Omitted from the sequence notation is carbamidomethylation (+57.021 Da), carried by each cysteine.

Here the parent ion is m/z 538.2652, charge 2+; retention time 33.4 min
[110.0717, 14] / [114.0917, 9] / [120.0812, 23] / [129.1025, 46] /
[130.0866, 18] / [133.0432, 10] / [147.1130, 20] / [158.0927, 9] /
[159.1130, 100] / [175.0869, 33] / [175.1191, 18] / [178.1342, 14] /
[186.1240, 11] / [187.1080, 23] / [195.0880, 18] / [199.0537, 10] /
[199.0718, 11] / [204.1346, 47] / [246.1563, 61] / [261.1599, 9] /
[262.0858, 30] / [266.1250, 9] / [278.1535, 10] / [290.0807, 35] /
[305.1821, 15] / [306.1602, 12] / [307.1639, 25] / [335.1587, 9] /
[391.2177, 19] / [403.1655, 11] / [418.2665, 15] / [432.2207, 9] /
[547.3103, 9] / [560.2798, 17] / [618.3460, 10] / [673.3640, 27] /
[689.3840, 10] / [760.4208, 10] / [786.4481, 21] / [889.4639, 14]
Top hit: CEILQADAR [firm, 99%]
PTMs: only the fixed ones
Theoretical neutral mass: 1074.5128 Da
Error: +2.8 ppm
Explained intensity: 30%
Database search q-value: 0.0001
Taxon: Mus musculus
Residues the ladder does not order: C1-E2, A6-D7
Identified fragments: 133.0432 a1 | 158.0927 y1-NH3 | 175.1191 y1 | 246.1563 y2 | 262.0858 a2 | 290.0807 b2 | 403.1655 b3 | 432.2207 y4 | 560.2798 y5 | 673.3640 y6 | 786.4481 y7

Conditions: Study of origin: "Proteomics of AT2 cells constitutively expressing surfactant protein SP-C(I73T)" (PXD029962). The origin of the sample is Mus musculus. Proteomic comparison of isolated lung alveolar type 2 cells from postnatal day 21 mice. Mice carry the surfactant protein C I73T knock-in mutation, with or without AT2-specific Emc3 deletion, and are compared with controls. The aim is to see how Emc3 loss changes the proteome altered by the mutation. Sample details: strain: C57BL/6J; material: isolated lung alveolar type 2 cells; genotype: Sftpc I73T knock-in (I73T/CreERT). Digested with trypsin. The spectra come from Q Exactive HF, and fragmentation was by HCD.